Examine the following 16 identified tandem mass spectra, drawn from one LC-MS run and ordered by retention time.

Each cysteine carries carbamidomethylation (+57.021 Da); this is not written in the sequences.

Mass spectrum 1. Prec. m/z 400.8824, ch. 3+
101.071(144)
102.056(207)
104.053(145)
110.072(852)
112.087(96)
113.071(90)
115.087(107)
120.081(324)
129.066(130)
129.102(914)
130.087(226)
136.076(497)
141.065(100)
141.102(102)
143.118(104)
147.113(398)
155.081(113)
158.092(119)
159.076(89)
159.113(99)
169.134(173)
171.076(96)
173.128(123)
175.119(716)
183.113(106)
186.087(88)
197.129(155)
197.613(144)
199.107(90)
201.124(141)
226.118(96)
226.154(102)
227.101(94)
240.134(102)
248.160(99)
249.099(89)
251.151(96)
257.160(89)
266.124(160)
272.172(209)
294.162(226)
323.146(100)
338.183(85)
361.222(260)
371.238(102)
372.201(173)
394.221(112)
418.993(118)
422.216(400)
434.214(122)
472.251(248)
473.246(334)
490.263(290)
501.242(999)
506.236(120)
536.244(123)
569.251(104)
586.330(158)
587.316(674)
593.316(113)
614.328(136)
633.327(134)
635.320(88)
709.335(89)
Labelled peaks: {"175.119": "y1 +R", "361.222": "y3 +SV", "490.263": "y4 +E", "587.316": "y5 +P", "294.162": "y5++", "158.092": "b3++ +RAS", "372.201": "b4 +G", "501.242": "b5 +E", "614.328": "b6 +L", "257.160": "y2-NH3", "472.251": "y4-H2O", "473.246": "a5", "586.330": "a6", "102.056": "imm(E)", "112.087": "imm(R-NH3)"}
Peptide call: RASGELPESVR
ID confidence: confident
Error: -0.4 ppm | Share of listed intensity explained: 36% | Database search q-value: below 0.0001 | Observed mass: 1199.625 Da

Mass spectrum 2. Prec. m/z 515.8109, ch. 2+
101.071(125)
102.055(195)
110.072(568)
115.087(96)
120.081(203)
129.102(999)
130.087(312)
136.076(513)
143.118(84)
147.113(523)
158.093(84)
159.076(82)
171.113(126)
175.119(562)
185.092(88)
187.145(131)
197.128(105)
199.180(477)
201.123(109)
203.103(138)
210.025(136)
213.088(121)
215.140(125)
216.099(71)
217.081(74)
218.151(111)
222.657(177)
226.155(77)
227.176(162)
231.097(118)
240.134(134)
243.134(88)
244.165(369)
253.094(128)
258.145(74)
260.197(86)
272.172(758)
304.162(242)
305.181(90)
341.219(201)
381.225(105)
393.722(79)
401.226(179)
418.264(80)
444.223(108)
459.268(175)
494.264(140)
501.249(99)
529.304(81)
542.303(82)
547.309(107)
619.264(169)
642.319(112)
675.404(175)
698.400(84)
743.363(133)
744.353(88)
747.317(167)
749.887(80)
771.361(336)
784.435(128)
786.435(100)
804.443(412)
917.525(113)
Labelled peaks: {"147.113": "y1 +K", "218.151": "y2 +A", "305.181": "y3 +S", "418.264": "y4 +I", "547.309": "y5 +E", "675.404": "y6 +K", "804.443": "y7 +E", "917.525": "y8 +L", "459.268": "y8++", "227.176": "b2 +LL", "129.102": "y1-H2O", "130.087": "y1-NH3", "201.123": "y2-NH3", "529.304": "y5-H2O", "786.435": "y7-H2O", "393.722": "y7-H2O++", "199.180": "a2", "102.055": "imm(E)"}
Peptide call: LLEKEISAK
ID confidence: confident
Error: +0.2 ppm | Share of listed intensity explained: 35% | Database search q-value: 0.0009 | Observed mass: 1029.607 Da

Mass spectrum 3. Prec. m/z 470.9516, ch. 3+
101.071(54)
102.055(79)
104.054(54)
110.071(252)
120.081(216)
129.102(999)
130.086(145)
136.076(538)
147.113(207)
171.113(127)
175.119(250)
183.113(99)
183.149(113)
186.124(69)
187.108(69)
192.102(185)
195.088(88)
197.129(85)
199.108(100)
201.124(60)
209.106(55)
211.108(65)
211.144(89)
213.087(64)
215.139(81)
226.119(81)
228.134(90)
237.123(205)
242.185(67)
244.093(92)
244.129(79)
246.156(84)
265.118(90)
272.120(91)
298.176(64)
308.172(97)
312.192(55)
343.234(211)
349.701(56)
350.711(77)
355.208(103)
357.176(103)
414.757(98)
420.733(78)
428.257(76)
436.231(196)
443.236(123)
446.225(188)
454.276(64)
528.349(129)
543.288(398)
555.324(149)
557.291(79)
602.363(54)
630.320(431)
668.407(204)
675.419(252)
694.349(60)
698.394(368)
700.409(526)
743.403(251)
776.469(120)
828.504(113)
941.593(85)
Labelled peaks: {"175.119": "y1 +R", "700.409": "y6", "350.711": "y6++", "828.504": "y7 +K", "414.757": "y7++", "941.593": "y8 +I", "228.134": "b2 +LN", "357.176": "b3 +E", "211.108": "b2-NH3", "102.055": "imm(E)"}
Peptide call: LNEIIKPNSVKR
ID confidence: fairly confident
Error: -1.8 ppm | Share of listed intensity explained: 15% | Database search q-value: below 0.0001 | Observed mass: 1409.833 Da
Probable second peptide in the scan: TPLSPAEAR (2+, m/z 471.26): b2 199.108, y2 246.156, b3 312.192, y5 543.288, y6 630.320, y7 743.403

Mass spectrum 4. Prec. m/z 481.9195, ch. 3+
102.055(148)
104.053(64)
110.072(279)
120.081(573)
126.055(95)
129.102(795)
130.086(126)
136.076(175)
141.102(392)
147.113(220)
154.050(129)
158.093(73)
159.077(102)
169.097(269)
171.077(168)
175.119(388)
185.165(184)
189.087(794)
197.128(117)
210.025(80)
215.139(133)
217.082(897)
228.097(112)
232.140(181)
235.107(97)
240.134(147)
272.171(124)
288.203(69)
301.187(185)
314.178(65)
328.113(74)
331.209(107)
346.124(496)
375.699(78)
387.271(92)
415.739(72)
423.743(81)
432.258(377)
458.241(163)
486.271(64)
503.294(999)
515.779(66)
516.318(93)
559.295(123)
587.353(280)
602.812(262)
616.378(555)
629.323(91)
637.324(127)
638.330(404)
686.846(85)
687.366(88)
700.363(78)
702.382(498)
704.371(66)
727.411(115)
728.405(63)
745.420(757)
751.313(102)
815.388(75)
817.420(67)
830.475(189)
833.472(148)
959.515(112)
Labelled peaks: {"175.119": "y1 +R", "288.203": "y2 +L", "387.271": "y3 +V", "587.353": "y5 +EA", "702.382": "y6 +D", "830.475": "y7 +K", "415.739": "y7++", "959.515": "y8 +E", "158.093": "y1-NH3", "102.055": "imm(E)"}
Peptide call: QLQDEKDEAVLR
ID confidence: fairly confident
Error: +0.1 ppm | Share of listed intensity explained: 14% | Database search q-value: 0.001 | Observed mass: 1442.737 Da

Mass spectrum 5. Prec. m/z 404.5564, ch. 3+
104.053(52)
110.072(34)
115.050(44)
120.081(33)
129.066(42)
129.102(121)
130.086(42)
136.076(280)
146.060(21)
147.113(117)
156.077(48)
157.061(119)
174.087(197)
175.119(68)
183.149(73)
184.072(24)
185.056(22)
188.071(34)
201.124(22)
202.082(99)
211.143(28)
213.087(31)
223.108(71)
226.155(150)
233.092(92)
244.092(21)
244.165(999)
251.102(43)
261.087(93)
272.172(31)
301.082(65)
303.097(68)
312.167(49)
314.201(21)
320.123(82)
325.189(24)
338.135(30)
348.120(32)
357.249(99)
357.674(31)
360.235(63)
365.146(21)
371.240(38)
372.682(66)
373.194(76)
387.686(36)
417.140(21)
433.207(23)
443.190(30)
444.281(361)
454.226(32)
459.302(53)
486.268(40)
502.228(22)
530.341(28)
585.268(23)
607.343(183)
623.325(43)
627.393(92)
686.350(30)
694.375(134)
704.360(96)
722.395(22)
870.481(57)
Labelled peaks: {"175.119": "y1 +R", "360.235": "y3 +GK", "459.302": "y4 +V", "530.341": "y5 +A", "627.393": "y6 +P", "314.201": "y6++", "870.481": "y8 +NE", "585.268": "b5", "104.053": "imm(M)"}
Peptide call: MPINEPAVGKR
ID confidence: fairly confident
Error: -1.5 ppm | Share of listed intensity explained: 9% | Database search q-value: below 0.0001 | Observed mass: 1210.647 Da

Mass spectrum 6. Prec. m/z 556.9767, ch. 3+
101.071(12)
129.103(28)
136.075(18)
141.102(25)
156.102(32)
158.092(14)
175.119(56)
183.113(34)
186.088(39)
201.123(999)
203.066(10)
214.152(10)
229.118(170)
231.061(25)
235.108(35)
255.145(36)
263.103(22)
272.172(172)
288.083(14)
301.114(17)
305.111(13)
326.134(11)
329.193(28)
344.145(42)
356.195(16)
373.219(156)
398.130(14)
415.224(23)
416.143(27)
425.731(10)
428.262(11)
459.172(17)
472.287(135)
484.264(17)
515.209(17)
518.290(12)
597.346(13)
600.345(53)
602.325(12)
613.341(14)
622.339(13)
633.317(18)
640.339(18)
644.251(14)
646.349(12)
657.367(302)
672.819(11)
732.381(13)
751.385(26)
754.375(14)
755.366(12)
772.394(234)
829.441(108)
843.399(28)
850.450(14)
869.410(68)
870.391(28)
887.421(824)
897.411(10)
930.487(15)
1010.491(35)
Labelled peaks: {"175.119": "y1 +R", "646.349": "y5", "657.367": "y11++", "484.264": "b4", "597.346": "b5 +L", "158.092": "y1-NH3", "101.071": "imm(Q)"}
Peptide call: ARQQLQANLDDLKR
ID confidence: fairly confident
Error: +0.9 ppm | Share of listed intensity explained: 10% | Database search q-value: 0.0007 | Observed mass: 1667.908 Da

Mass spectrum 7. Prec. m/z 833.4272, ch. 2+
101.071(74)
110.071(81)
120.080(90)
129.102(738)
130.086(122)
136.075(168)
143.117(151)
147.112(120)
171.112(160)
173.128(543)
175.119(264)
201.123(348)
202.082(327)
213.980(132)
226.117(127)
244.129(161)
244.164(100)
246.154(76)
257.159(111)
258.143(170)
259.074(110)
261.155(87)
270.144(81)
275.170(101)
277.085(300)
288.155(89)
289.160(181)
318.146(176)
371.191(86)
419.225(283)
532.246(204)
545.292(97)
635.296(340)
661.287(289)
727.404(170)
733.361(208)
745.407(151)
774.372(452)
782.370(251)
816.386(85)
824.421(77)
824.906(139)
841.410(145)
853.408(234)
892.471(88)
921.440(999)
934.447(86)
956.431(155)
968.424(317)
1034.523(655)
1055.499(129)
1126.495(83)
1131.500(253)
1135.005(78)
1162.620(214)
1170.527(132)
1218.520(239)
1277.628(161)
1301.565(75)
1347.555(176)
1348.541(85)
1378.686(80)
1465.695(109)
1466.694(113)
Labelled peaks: {"175.119": "y1 +R", "289.160": "y2 +N", "532.246": "y4 +NE", "661.287": "y5 +E", "774.372": "y6 +L", "921.440": "y7 +F", "1034.523": "y8 +L", "1162.620": "y9 +K", "1378.686": "y11 +TD", "733.361": "y12++ +S", "201.123": "b2 +SL", "288.155": "b3 +S", "745.407": "b7", "892.471": "b8 +F", "270.144": "b3-H2O", "371.191": "b4-H2O", "727.404": "b7-H2O", "173.128": "a2", "824.421": "parent-H2O++", "824.906": "parent-NH3++", "244.129": "internal DK", "120.080": "imm(F)"}
Peptide call: SLSTDKLFLENENR
ID confidence: confident
Error: +1.7 ppm | Share of listed intensity explained: 44% | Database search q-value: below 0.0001 | Observed mass: 1664.840 Da

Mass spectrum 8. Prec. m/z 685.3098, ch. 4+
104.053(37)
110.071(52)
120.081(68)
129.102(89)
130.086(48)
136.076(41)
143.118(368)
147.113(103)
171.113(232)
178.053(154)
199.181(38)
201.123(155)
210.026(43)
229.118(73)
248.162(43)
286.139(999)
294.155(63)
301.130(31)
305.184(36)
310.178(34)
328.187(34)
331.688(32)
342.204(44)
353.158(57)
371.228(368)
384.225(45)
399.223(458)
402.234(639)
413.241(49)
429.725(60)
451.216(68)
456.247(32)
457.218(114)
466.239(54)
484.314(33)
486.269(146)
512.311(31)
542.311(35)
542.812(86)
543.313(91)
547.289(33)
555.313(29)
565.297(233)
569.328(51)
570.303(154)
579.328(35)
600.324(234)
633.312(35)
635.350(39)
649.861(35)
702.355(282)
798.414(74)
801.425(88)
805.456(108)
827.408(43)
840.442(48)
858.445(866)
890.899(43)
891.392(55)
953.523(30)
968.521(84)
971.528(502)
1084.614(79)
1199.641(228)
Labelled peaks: {"147.113": "y1 +K", "310.178": "y2 +Y", "633.312": "y4 +HW", "890.899": "y14++", "353.158": "b3 +TNH", "466.239": "b4 +I", "579.328": "b5 +I", "827.408": "b7 +M[+15.9949]T", "129.102": "y1-H2O", "130.086": "y1-NH3", "104.053": "imm(M)", "110.071": "imm(H)", "120.081": "imm(F)", "136.076": "imm(Y)"}
Peptide call: TNHIIM[+15.9949]TMGSDFQYQNAHHWYK
ID confidence: fairly confident
Other possibilities: TNHIIMTM[+15.9949]GSDFQYQNAHHWYK - doubtful
Localization is not certain.
Error: -2.4 ppm | Share of listed intensity explained: 9% | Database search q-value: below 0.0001 | Observed mass: 2737.210 Da
Probable second peptide in the scan: AVDIIGVHYPGTK (2+, m/z 685.38): b2 171.113, y2 248.162, b3 286.139, y3 305.184, b4 399.223, y4 402.234, b5 512.311, y5 565.297, b6 569.328, y6 702.355, y7 801.425, b8 805.456, y8 858.445, b9 968.521, y9 971.528, y10 1084.614, y11 1199.641

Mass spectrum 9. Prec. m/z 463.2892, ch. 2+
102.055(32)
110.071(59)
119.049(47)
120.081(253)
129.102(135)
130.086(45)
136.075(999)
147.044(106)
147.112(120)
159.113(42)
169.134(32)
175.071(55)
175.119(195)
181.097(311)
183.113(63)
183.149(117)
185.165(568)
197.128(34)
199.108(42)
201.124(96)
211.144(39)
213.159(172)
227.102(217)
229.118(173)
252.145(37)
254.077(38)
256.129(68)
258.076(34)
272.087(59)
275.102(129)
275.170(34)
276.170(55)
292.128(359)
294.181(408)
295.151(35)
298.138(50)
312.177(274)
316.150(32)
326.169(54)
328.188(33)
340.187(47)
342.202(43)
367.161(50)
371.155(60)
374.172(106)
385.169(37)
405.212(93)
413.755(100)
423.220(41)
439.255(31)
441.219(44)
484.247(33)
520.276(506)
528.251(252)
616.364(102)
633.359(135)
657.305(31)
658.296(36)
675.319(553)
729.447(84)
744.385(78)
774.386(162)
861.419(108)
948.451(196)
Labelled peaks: {"147.112": "y1 +K", "275.170": "y2 +Q", "616.364": "y5 +DLL", "729.447": "y6 +I", "413.755": "y7++ +P", "197.128": "b2 +VP", "129.102": "y1-H2O", "130.086": "y1-NH3", "169.134": "a2"}
Peptide call: VPIDLLQK
ID confidence: fairly confident
Error: -0.6 ppm | Share of listed intensity explained: 8% | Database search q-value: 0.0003 | Observed mass: 924.564 Da
Probable second peptide in the scan: YQIPEFK (2+, m/z 462.74): b2 292.128, y2 294.181, b3 405.212, y3 423.220, y4 520.276, y5 633.359

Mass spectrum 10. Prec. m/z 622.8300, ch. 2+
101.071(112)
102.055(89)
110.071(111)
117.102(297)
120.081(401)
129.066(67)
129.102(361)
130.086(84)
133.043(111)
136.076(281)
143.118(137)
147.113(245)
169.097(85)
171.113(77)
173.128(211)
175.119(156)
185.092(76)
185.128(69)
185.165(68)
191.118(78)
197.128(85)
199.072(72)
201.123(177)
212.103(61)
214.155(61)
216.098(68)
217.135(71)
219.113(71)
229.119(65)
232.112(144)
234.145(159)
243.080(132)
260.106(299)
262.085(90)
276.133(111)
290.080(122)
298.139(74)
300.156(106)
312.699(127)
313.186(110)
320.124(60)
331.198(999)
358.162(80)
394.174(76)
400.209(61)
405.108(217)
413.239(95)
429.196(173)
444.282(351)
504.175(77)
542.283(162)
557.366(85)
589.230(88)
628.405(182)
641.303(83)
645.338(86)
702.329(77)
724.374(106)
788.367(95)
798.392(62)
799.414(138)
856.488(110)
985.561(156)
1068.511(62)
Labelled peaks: {"147.113": "y1 +K", "234.145": "y2 +S", "331.198": "y3 +P", "444.282": "y4 +L", "557.366": "y5 +I", "628.405": "y6 +A", "985.561": "y9 +EDI", "260.106": "b2 +VC", "504.175": "b4 +ED", "129.102": "y1-H2O", "130.086": "y1-NH3", "313.186": "y3-H2O", "232.112": "a2", "300.156": "internal DIA", "358.162": "internal EDI", "405.108": "internal CED", "413.239": "internal DIAI", "429.196": "internal EDIA", "102.055": "imm(E)", "133.043": "imm(C(cam))"}
Peptide call: VCEDIAILPSK
ID confidence: confident
Error: -2.2 ppm | Share of listed intensity explained: 46% | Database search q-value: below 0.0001 | Observed mass: 1243.645 Da

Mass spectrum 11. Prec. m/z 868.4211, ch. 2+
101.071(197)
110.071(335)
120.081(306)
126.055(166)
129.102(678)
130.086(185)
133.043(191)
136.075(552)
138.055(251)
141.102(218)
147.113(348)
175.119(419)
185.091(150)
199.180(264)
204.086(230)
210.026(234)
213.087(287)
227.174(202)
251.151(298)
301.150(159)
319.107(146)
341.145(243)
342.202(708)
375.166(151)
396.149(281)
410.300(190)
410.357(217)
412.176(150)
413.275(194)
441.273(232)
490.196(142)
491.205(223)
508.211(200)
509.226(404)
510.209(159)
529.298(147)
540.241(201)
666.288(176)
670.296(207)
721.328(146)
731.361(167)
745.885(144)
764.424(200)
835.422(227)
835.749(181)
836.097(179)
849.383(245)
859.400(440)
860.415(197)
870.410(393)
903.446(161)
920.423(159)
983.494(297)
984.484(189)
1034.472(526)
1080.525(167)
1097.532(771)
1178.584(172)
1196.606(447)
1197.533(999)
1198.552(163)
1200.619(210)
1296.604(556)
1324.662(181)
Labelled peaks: {"175.119": "y1 +R", "670.296": "y5", "870.410": "y7 +SL", "983.494": "y8 +L", "1097.532": "y9 +N", "1196.606": "y10 +V", "1324.662": "y11 +Q", "412.176": "b4", "540.241": "b5 +Q", "1178.584": "y10-H2O", "141.102": "a2", "341.145": "internal PDQ", "101.071": "imm(Q)", "136.075": "imm(Y)"}
Peptide call: APDQQVNLSLMYSNR
ID confidence: confident
Error: -4.8 ppm | Share of listed intensity explained: 25% | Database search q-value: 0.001 | Observed mass: 1734.828 Da
Probable second peptide in the scan: IIDVVYNASNNEMVR (2+, m/z 868.93): b2 227.174, b3 342.202, y7 849.383, y8 920.423, y10 1197.533

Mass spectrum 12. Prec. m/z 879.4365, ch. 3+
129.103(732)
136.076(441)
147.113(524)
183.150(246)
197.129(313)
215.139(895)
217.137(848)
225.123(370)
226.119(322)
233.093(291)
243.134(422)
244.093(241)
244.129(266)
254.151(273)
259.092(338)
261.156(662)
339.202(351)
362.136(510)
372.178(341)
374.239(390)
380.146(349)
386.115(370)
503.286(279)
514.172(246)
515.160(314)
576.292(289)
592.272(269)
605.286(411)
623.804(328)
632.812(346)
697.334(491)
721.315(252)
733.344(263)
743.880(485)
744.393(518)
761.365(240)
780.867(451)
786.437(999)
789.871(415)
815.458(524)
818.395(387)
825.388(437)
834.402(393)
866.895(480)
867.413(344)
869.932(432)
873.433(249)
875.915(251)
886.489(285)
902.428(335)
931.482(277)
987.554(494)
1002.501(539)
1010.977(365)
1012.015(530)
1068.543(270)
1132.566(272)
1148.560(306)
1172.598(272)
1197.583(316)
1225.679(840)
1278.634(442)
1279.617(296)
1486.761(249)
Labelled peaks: {"147.113": "y1 +K", "261.156": "y2 +N", "374.239": "y3 +L", "503.286": "y4 +E", "815.458": "y7 +AQL", "886.489": "y8 +A", "987.554": "y9 +T", "1012.015": "y19++", "1068.543": "y20++ +L", "1197.583": "y22++ +EE", "243.134": "b2 +EL", "372.178": "b3 +E", "632.812": "b10++", "697.334": "b11++ +E", "761.365": "b13++ +AG", "789.871": "b14++ +G", "825.388": "b15++ +A", "875.915": "b16++ +T", "1010.977": "b19++ +AAQ", "129.103": "y1-H2O", "244.129": "y2-NH3", "225.123": "b2-H2O", "733.344": "b6-H2O", "1132.566": "b9-NH3", "623.804": "b10-H2O++", "780.867": "b14-H2O++", "866.895": "b16-H2O++", "867.413": "b16-NH3++", "902.428": "b17-H2O++", "215.139": "a2", "873.433": "parent-H2O+++", "259.092": "internal EE"}
Peptide call: ELEELHERLDEAGGATAAQLELNK
ID confidence: fairly confident
Error: -8.1 ppm | Share of listed intensity explained: 50% | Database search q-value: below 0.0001 | Observed mass: 2635.288 Da

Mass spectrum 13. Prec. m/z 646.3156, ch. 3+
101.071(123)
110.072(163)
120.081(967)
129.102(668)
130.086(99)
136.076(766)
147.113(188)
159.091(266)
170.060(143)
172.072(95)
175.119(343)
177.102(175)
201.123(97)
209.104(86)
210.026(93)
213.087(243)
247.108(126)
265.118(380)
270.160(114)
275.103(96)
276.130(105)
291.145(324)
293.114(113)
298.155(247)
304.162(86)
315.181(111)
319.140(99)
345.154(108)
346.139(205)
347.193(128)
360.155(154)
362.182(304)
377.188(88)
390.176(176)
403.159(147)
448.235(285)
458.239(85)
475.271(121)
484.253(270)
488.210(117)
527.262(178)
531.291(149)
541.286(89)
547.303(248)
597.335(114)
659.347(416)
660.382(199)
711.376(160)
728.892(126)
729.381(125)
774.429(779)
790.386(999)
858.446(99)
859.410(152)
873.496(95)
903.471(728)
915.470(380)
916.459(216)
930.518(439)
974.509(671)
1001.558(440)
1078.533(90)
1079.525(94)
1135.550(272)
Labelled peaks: {"147.113": "y1 +K", "347.193": "y3 +AE", "484.253": "y4 +H", "597.335": "y5 +L", "711.376": "y6 +N", "858.446": "y7 +F", "915.470": "y8 +G", "458.239": "y8++", "1078.533": "y9 +Y", "1135.550": "y10 +G", "315.181": "b2 +KW", "527.262": "b4 +PD", "859.410": "b7 +FQG", "129.102": "y1-H2O", "130.086": "y1-NH3", "298.155": "b2-NH3", "319.140": "internal GFN", "360.155": "internal PDF", "101.071": "imm(Q)", "110.072": "imm(H)", "120.081": "imm(F)", "136.076": "imm(Y)", "159.091": "imm(W)"}
Peptide call: KWPDFQGYGFNLHAEK
ID confidence: confident
Error: -0.9 ppm | Share of listed intensity explained: 37% | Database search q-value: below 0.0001 | Observed mass: 1935.925 Da

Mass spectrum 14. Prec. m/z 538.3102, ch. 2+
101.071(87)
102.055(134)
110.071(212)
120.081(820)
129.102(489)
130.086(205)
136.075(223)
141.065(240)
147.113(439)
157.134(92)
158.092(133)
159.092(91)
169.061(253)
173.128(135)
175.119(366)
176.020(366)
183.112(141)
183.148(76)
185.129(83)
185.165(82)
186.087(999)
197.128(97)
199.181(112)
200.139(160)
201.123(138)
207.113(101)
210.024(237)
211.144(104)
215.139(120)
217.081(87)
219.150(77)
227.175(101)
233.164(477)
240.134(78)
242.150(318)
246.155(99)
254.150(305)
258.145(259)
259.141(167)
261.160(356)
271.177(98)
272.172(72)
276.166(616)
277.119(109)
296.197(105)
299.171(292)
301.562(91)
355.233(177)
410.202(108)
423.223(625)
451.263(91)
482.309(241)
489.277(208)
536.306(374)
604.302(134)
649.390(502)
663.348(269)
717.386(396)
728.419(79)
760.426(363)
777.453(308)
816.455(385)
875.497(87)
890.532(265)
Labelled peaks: {"147.113": "y1 +K", "423.223": "y3 +FE", "536.306": "y4 +L", "649.390": "y5 +I", "777.453": "y6 +Q", "890.532": "y7 +L", "186.087": "b2 +AN", "299.171": "b3 +L", "129.102": "y1-H2O", "130.086": "y1-NH3", "258.145": "y2-H2O", "760.426": "y6-NH3", "169.061": "b2-NH3", "410.202": "b4-NH3", "158.092": "a2", "271.177": "a3", "199.181": "internal IL-CO", "227.175": "internal IL", "233.164": "internal LF-CO", "242.150": "internal LQ", "261.160": "internal LF", "277.119": "internal FE", "355.233": "internal LQI", "101.071": "imm(Q)", "102.055": "imm(E)", "120.081": "imm(F)"}
Peptide call: ANLQILFEK
ID confidence: confident
Error: -1.4 ppm | Share of listed intensity explained: 56% | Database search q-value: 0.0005 | Observed mass: 1074.606 Da

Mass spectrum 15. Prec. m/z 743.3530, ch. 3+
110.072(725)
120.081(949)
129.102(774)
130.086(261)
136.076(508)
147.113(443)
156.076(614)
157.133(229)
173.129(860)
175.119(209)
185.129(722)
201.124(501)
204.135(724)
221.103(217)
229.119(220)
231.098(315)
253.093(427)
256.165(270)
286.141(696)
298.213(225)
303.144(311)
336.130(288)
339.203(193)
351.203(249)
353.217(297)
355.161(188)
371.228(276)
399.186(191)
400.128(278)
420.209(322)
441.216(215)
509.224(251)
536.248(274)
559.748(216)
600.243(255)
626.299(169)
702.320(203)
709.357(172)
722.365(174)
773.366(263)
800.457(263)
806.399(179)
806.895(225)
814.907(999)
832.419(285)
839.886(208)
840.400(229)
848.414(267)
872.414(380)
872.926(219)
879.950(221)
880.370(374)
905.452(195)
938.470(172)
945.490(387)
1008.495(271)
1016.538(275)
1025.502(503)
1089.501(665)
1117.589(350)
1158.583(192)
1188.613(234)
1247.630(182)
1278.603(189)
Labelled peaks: {"147.113": "y1 +K", "204.135": "y2 +G", "351.203": "y3 +F", "945.490": "y8", "814.907": "y14++", "872.414": "y15++ +D", "201.124": "b2 +SI", "600.243": "b5 +M[+15.9949]HD", "129.102": "y1-H2O", "130.086": "y1-NH3", "1025.502": "y9-NH3", "806.399": "y14-NH3++", "536.248": "b5-CH4SO", "173.129": "a2", "400.128": "internal M[+15.9949]HD", "110.072": "imm(H)", "120.081": "imm(F)", "136.076": "imm(Y)", "806.895": "y14-NH3++ 13C"}
Peptide call: SIM[+15.9949]HDPMAMRPFLGYNFGK
ID confidence: fairly confident
Error: -0.2 ppm | Share of listed intensity explained: 43% | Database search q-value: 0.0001 | Observed mass: 2227.037 Da
Probable second peptide in the scan: IAIATALNQAVSEGK (2+, m/z 743.42): b2 185.129, b3 298.213, y4 420.209, y8 832.419, y10 1016.538, y11 1117.589

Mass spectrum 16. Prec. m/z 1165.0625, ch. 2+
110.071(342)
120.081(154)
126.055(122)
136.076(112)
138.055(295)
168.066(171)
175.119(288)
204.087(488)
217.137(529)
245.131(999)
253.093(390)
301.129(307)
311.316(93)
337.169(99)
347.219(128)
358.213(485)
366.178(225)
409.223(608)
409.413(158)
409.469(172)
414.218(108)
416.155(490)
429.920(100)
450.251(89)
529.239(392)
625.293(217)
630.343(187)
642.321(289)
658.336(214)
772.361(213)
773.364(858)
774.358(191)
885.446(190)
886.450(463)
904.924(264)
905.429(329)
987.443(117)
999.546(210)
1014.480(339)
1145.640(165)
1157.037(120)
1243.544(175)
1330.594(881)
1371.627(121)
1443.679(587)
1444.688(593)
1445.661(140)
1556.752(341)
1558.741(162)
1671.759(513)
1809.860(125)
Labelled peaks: {"175.119": "y1 +R", "409.223": "y3 +SF", "625.293": "y5 +TD", "772.361": "y6 +F", "885.446": "y7 +L", "1014.480": "y8 +E", "1243.544": "y10 +ND", "1330.594": "y11 +S", "1443.679": "y12 +I", "1556.752": "y13 +I", "1671.759": "y14 +D", "904.924": "y15++ +H", "245.131": "b2 +MI", "358.213": "b3 +I", "658.336": "b5 +YH", "773.364": "b6 +D", "886.450": "b7 +I", "999.546": "b8 +I", "1444.688": "b12", "217.137": "a2", "630.343": "a5", "253.093": "internal HD", "301.129": "internal YH", "366.178": "internal HDI", "416.155": "internal YHD", "529.239": "internal IYHD", "110.071": "imm(H)", "120.081": "imm(F)", "136.076": "imm(Y)", "905.429": "y15++ 13C"}
Peptide call: MIIYHDIISNDELFTDSFR
ID confidence: confident
Error: +0.3 ppm | Share of listed intensity explained: 78% | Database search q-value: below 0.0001 | Observed mass: 2328.110 Da

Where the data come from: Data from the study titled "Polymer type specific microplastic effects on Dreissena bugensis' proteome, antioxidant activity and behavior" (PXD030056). The sample was prepared from Dreissena rostriformis bugensis. The sample: material: digestive gland. The digest was prepared with trypsin. Measurements were performed with Q Exactive HF-X as the instrument.